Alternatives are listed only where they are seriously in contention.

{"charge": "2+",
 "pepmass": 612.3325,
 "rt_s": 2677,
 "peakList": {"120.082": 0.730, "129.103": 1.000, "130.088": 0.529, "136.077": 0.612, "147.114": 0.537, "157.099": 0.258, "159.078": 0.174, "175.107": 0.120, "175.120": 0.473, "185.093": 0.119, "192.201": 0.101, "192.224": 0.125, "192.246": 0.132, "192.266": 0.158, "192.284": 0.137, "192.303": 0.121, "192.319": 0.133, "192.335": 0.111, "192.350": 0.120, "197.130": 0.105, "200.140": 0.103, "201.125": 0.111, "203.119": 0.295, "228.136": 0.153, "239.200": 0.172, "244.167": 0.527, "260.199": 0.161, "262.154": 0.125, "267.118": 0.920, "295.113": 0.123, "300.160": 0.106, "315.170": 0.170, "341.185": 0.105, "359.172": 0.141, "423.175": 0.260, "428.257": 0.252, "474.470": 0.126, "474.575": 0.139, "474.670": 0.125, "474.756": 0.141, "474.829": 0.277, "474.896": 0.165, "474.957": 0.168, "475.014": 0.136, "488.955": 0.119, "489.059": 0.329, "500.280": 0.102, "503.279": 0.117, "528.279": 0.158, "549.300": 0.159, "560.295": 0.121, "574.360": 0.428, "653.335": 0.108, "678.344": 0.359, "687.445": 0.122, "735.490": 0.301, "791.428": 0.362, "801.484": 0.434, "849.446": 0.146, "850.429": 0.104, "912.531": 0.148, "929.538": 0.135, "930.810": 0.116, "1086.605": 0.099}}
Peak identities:
m/z 120.082: imm F
m/z 129.103: y1-18
m/z 130.088: y1-17
m/z 147.114: y1
m/z 260.199: y2
m/z 267.118: a2
m/z 295.113: b2
m/z 315.170: int. NIS
m/z 359.172: b3-64
m/z 423.175: b3
m/z 428.257: int. ISNI
m/z 574.360: y5
m/z 687.445: y6
m/z 801.484: y7
m/z 912.531: y8-17
Peptide: M[+15.9949]FQNISNIIK
Confidence: 0.99
Mods: oxidation on M1; Theoretical neutral mass: 1222.6380 Da; Intensity explained: 40%; Bond coverage: 6 of 9; Organism: Homo sapiens

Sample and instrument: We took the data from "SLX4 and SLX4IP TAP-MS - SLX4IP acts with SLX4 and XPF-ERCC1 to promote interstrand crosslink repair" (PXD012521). The sample comes from Homo sapiens. Cleavage enzyme: trypsin. Instrument = Q Exactive; fragmentation = HCD.